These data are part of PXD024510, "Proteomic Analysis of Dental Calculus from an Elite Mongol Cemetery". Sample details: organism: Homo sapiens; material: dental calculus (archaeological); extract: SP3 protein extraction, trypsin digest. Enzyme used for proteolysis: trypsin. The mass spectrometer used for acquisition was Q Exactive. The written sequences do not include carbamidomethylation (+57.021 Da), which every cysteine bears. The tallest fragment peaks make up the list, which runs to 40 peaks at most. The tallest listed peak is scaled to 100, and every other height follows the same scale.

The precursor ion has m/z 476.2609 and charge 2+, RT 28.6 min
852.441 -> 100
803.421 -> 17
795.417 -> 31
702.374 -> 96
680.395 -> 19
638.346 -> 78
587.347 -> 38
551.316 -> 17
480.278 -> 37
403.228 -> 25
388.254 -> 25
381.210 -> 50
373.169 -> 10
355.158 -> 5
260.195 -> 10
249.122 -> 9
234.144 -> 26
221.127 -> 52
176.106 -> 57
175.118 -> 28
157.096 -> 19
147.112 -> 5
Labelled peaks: 147.112 (y1), 157.096 (b2), 234.144 (y2), 355.158 (b4-H2O), 373.169 (b4), 381.210 (y3), 480.278 (y4), 680.395 (y6), 795.417 (y7), 852.441 (y8)
ID: VGDTVVFSK (prob. 99%)
Elemental formula: C43H70N10O14
Theoretical neutral mass: 950.5073 Da
Precursor mass error: -0.1 ppm
Bond coverage: 8 of 8
Order taken from the database: none
Further peaks fit a co-eluting peptide: FTDAIVER, 2+, precursor 475.75. Ions: 175.118 (y1), 249.122 (b2), 403.228 (y3), 587.347 (y5), 702.374 (y6), 803.421 (y7)